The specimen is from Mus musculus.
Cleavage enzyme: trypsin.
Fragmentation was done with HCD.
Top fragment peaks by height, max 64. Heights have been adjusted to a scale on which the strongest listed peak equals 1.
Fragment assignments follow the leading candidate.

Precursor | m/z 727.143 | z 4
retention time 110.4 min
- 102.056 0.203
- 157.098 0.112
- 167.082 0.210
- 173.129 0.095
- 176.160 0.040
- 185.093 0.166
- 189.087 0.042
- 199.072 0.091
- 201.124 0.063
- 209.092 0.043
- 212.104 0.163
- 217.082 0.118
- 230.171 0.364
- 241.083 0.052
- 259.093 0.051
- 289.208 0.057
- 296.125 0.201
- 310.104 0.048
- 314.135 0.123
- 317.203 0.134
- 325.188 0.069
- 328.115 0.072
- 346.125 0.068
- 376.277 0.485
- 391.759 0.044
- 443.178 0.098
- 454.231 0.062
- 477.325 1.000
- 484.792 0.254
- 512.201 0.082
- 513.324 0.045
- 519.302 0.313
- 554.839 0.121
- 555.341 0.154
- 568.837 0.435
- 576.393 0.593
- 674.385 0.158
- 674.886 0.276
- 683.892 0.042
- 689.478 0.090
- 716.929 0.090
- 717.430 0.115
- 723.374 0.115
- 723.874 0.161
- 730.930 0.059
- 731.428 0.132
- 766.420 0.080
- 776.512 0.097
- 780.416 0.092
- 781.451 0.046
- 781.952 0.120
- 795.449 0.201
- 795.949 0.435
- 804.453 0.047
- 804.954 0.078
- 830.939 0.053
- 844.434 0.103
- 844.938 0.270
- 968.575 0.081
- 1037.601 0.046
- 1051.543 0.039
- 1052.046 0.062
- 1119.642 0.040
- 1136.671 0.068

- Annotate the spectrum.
  y1 +K(+229.16) 376.277, y2 +T 477.325, y3 +V 576.393, y4 +L 689.478, y5 +S 776.512, b1 +(+229.16)-S 317.203, b3 +PV 513.324, b5 2+ +LR 391.759, b7 +AD 968.575, b7 2+ 484.792, b11 2+ 723.374, b13 2+ +LE 844.434, b8-H3PO4 1037.601, b8-H3PO4 2+ 519.302, b9-H3PO4 1136.671, b9-H3PO4 2+ 568.837, b11-H3PO4 2+ 674.385, b12-H3PO4 2+ 730.930, b13-H3PO4 2+ 795.449, a1 289.208, int PS-CO 157.098, int PS-H2O 167.082, int SL-CO 173.129, int PS 185.093, int SE-CO 189.087, int SE-H2O 199.072, int SL 201.124, int PN 212.104, int SE 217.082, int EE-H2O 241.083, int EE 259.093, int EPS-H2O 296.125, int EPS 314.135, int PNL 325.188, int SEE-H2O 328.115, int SEE 346.125, int EPSE 443.178, int PNLE 454.231, imm E 102.056, intact tag 230.171, b11 2+ isotope 723.874

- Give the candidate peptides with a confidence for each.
  (+229.16)-SPVLRADS(+79.97)VPNLEPSEESLVTK(+229.16)
Confidence: near certain, 99%

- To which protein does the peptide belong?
  Endoplasmic reticulum junction formation protein lunapark (Lnpk, Q7TQ95), residues 404 to 425.

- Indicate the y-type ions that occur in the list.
  y1, y2, y3, y4 and y5.

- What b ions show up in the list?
  b1, b3, b5, b7, b11 and b13.

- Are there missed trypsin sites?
  Yes; the enzyme missed 1, after R5.